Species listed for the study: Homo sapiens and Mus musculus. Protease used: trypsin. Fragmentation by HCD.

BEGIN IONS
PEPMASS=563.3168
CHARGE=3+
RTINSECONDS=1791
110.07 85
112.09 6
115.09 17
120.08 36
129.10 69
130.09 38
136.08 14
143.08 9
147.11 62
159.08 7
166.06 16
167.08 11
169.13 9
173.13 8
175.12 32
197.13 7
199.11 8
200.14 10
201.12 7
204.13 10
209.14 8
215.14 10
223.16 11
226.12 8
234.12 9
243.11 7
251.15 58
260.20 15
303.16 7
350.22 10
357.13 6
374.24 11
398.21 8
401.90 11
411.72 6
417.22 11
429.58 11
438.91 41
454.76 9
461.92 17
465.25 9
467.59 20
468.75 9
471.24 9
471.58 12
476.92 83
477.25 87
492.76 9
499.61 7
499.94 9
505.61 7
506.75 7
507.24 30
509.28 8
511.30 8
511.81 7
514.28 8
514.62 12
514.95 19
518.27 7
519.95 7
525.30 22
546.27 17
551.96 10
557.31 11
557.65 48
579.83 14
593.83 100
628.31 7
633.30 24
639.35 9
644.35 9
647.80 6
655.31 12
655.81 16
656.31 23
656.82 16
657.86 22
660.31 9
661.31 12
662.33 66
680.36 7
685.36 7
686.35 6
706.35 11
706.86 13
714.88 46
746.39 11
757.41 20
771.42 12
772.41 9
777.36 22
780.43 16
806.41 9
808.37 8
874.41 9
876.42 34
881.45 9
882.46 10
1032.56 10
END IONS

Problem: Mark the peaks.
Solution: {"y1 +K": 147.11, "y2 +L": 260.20, "y3 +N": 374.24, "y5 +HQ": 639.35, "b4^2": 303.16, "b7^2 +FAI": 468.75, "b8^2 +L": 525.30, "b9^2 +H": 593.83, "b10^2 +Q": 657.86, "b11^2 +N": 714.88, "b12^2 +L": 771.42, "y1-H2O": 129.10, "y1-NH3": 130.09, "y12-H2O^2": 757.41, "b8-NH3": 1032.56, "prec-NH3^3": 557.65, "Imm-H": 110.07, "Imm-R-NH3": 112.09, "Imm-F": 120.08, "Imm-Y": 136.08}

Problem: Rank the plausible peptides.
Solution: RYREFAILHQNLK (0.99)
Probably co-isolated: LHVDPENFR, 2+, precursor 563.78. Ions: y1 175.12, b2 251.15, b3 350.22, b4 465.25, y5 662.33, y6 777.36, y7 876.42